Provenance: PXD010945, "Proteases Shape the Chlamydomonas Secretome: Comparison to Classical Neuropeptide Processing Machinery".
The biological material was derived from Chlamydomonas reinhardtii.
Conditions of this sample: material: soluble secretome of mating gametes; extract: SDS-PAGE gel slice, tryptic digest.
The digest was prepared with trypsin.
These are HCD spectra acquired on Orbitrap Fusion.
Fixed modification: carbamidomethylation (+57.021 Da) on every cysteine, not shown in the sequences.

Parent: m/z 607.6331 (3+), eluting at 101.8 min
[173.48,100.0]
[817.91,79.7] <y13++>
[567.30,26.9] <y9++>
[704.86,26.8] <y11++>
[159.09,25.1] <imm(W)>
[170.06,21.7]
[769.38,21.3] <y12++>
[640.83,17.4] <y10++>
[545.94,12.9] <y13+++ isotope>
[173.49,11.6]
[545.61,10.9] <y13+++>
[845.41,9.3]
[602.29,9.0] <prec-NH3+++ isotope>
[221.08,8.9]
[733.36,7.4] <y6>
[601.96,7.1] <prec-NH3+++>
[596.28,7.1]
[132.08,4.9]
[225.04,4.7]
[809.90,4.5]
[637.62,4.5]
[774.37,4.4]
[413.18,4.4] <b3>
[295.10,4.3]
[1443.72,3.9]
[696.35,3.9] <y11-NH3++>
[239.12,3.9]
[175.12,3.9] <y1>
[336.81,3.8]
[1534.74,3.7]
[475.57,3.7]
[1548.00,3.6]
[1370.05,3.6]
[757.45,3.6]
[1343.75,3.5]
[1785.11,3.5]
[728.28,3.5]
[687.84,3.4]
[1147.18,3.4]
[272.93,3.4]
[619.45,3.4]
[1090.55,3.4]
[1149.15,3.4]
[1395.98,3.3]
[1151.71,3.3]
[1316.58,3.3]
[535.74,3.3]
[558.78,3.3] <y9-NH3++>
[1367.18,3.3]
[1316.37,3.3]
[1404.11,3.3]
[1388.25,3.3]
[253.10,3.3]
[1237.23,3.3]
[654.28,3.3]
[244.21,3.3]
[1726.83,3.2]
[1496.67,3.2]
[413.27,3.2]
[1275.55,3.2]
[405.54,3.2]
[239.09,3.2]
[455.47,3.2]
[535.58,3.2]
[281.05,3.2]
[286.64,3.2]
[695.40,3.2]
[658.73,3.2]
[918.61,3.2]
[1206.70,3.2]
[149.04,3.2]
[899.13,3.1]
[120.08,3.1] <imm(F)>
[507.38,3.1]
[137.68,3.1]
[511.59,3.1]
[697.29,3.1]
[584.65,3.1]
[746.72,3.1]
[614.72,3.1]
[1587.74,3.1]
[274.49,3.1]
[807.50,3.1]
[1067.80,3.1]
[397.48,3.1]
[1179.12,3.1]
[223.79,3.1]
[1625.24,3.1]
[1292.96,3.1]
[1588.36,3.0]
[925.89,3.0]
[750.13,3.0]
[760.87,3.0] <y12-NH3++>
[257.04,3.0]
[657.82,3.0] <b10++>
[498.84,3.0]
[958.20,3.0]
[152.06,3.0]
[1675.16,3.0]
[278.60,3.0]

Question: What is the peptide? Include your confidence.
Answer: WPEQFPFRPENFAR
Assignment confidence: confident